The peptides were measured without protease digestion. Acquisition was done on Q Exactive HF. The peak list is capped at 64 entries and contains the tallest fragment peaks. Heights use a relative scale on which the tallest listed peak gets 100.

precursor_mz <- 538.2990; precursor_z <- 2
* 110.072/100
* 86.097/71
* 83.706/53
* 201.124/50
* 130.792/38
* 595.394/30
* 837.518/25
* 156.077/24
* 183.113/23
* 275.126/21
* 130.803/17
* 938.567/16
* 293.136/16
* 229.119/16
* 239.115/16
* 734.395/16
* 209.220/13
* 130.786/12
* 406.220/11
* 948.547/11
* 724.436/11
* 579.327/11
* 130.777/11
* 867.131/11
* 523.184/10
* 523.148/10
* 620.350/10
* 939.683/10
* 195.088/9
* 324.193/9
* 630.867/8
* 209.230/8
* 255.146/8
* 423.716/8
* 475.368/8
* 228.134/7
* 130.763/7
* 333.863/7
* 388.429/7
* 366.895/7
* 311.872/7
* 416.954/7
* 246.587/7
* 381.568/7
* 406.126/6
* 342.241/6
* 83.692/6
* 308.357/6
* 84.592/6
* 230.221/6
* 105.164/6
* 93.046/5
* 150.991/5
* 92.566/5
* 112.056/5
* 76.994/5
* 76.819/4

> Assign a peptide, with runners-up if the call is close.
EVLNTLIHH (confident, 99%)

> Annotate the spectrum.
86.10 imm(L/I), 110.07 imm(H), 156.08 y1, 201.12 a2, 229.12 b2, 275.13 y2-H2O, 293.14 y2, 324.19 b3-H2O, 406.22 y3, 620.35 y5, 734.40 y6
Likely also present: HTLEPLIPR/2 at m/z 538.32, with 239.12 b2, 595.39 y5, 724.44 y6, 837.52 y7, 938.57 y8